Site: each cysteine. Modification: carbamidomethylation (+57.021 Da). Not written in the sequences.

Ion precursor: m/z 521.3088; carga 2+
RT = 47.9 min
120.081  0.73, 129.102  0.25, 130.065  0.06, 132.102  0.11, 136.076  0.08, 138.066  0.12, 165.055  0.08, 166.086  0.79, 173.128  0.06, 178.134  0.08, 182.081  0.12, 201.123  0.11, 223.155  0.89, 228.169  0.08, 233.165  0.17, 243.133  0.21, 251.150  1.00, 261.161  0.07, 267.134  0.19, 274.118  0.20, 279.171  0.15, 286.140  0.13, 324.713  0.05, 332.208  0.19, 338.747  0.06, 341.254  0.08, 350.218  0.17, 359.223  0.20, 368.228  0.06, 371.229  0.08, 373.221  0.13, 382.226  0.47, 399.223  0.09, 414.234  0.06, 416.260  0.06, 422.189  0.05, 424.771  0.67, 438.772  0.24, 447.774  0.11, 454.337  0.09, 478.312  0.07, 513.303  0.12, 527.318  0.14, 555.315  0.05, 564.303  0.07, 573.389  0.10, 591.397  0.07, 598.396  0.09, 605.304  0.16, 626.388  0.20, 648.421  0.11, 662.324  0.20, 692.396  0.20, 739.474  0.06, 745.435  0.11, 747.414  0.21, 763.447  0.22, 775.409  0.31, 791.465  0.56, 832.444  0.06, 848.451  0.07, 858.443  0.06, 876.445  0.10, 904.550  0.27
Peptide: HLVKIGDLF
Reliability: 0.99
Mods: none; Elemental formula: C50H80N12O12; Error: +1.1 ppm; Bonds covered: 8 of 8; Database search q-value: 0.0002; Protein's organism: Homo sapiens; Observed mass: 1040.603 Da; Stretches of unproven order: none
Ions assigned: 120.081 [immonium F], 166.086 [y(1)], 223.155 [a(2)], 228.169 [internal VK], 251.150 [b(2)], 261.161 [y(2)-18], 279.171 [y(2)], 286.140 [internal IGD], 324.713 [b(6)(2+)], 332.208 [b(3)-18], 341.254 [internal LVK], 350.218 [b(3)], 373.221 [b(7)-18(2+)], 382.226 [b(7)(2+)], 399.223 [internal IGDL], 414.234 [internal KIGD], 438.772 [b(8)(2+)], 454.337 [internal LVKI], 478.312 [b(4)], 564.303 [y(5)], 573.389 [b(5)-18], 591.397 [b(5)], 648.421 [b(6)], 692.396 [y(6)], 745.435 [b(7)-18], 763.447 [b(7)], 791.465 [y(7)], 904.550 [y(8)]

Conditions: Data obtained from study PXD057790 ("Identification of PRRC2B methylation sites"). The sample was obtained from Homo sapiens. The sample: strain: HEK 293T; extract: chymotrypsin digest. Digested with chymotrypsin. The peptide ions were fragmented by HCD; the mass spectrometer was Q Exactive.